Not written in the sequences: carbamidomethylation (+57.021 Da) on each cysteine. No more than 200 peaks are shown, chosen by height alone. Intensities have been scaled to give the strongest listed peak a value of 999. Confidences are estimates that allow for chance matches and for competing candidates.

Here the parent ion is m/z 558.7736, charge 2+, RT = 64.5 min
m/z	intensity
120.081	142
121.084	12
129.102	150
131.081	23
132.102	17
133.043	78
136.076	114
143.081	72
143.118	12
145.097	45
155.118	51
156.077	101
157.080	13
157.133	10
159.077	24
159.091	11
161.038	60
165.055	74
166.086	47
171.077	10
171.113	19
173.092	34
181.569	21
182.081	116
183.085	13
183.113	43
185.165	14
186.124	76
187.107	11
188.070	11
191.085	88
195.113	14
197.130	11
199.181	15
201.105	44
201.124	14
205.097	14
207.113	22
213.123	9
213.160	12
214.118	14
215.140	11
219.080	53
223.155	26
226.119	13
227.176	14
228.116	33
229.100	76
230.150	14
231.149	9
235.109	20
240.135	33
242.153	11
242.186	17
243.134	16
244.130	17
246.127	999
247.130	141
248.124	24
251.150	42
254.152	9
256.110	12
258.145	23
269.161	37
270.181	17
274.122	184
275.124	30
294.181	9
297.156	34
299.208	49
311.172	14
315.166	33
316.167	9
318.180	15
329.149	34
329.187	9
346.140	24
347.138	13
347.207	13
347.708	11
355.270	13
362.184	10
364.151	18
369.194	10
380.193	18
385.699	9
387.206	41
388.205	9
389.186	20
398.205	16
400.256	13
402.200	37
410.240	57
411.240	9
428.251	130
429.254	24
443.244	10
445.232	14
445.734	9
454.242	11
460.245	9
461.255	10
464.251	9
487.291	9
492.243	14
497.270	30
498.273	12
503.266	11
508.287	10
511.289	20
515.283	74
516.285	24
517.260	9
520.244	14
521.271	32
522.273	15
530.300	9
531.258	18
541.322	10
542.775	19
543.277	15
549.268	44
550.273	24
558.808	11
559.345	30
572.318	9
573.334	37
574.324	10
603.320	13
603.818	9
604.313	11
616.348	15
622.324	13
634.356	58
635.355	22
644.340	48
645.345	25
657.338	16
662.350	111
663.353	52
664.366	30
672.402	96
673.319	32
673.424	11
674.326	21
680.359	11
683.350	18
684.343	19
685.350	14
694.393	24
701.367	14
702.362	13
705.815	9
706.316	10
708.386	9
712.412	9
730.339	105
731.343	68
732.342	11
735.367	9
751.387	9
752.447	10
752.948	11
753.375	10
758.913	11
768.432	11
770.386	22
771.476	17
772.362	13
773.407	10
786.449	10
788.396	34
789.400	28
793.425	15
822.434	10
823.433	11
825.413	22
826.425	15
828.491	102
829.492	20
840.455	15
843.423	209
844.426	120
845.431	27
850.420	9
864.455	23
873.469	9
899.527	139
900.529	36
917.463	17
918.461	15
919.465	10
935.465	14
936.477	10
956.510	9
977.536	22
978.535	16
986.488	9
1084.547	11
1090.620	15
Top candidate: CILGKESFY
P(correct): 99%
Not ruled out: -
Precursor mass error: +0.5 ppm | Intensity explained: 49% | Bond coverage: 8 of 8 | Protein match: Very-long-chain (3R)-3-hydroxyacyl-CoA dehydratase 3 (HACD3, Q9P035) | Location: 173-181 | Taxon: Homo sapiens | Stretches of unproven order: none
Identified fragments: 120.081 [imm. F] | 121.084 [imm. F isotope] | 133.043 [a1] | 136.076 [imm. Y] | 143.118 [internal LG-CO] | 171.113 [internal LG] | 182.081 [y1] | 183.085 [y1 isotope] | 186.124 [internal GK] | 199.181 [internal IL-CO] | 207.113 [internal SF-CO] | 227.176 [internal IL] | 230.150 [internal KE-CO] | 235.109 [internal SF] | 240.135 [internal KE-H2O] | 246.127 [a2] | 247.130 [a2 isotope] | 256.110 [b2-H2O] | 258.145 [internal KE] | 274.122 [b2] | 275.124 [b2 isotope] | 297.156 [internal GKE-H2O] | 299.208 [internal LGK] | 315.166 [internal GKE] | 316.167 [internal GKE isotope] | 329.149 [y2] | 346.140 [internal ESF-H2O] | 364.151 [internal ESF] | 369.194 [b3-H2O] | 385.699 [b7-H2O++] | 387.206 [b3] | 388.205 [b3 isotope] | 402.200 [internal GKES] | 428.251 [internal LGKE] | 429.254 [internal LGKE isotope] | 492.243 [internal KESF] | 572.318 [b5] | 673.319 [y5] | 674.326 [y5 isotope] | 683.350 [b6-H2O] | 684.343 [b6-NH3] | 685.350 [b6-NH3 isotope] | 701.367 [b6] | 730.339 [y6] | 731.343 [y6 isotope] | 732.342 [y6 2nd isotope] | 770.386 [b7-H2O] | 788.396 [b7] | 789.400 [b7 isotope] | 825.413 [y7-H2O] | 843.423 [y7] | 844.426 [y7 isotope] | 845.431 [y7 2nd isotope] | 917.463 [b8-H2O] | 918.461 [b8-H2O isotope] | 919.465 [b8-H2O 2nd isotope] | 935.465 [b8] | 936.477 [b8 isotope] | 956.510 [y8]

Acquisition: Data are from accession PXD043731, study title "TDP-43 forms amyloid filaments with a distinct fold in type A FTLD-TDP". Sampled organism(s): Homo sapiens. Digestion: chymotrypsin. Which instrument and fragmentation? Orbitrap Eclipse and HCD.